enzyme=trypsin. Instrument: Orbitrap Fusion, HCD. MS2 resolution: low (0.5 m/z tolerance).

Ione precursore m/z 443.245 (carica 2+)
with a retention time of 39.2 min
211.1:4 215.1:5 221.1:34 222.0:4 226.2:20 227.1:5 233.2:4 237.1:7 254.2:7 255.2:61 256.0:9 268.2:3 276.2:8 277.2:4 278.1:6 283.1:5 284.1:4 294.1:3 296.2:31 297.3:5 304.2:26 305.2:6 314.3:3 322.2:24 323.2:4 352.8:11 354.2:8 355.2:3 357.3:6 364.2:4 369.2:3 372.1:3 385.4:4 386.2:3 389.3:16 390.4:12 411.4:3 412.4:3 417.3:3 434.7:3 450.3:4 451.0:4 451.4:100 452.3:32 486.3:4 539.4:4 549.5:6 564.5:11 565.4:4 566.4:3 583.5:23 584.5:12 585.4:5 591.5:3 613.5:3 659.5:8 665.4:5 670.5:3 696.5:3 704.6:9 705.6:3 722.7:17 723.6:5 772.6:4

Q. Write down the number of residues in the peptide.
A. 8 residues in total.

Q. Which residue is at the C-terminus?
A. The residue is histidine (H).

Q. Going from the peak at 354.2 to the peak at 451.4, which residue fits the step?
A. The two peaks differ by 97.2; this matches proline (P), residue mass 97.1.

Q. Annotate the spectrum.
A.
m/z 255.2: y2 +VH
m/z 354.2: y3 +V
m/z 451.4: y4 +P
m/z 226.2: y4++
m/z 564.5: y5 +I
m/z 665.4: y6 +T
m/z 722.7: y7 +G
m/z 221.1: b2 +YG
m/z 322.2: b3 +T
m/z 237.1: y2-H2O
m/z 704.6: y7-H2O
m/z 352.8: y7-H2O++
m/z 304.2: b3-H2O
m/z 417.3: b4-H2O
m/z 355.2: y3 13C
m/z 452.3: y4 13C
m/z 565.4: y5 13C
m/z 705.6: y7-H2O 13C
m/z 723.6: y7 13C

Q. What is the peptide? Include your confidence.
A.
  YGTIPVVH, 99%

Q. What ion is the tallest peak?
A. mz=451.4; ion=y4; description=the last 4 residues (PVVH), charge 1+

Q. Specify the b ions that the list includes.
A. b2 and b3.

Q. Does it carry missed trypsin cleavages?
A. None.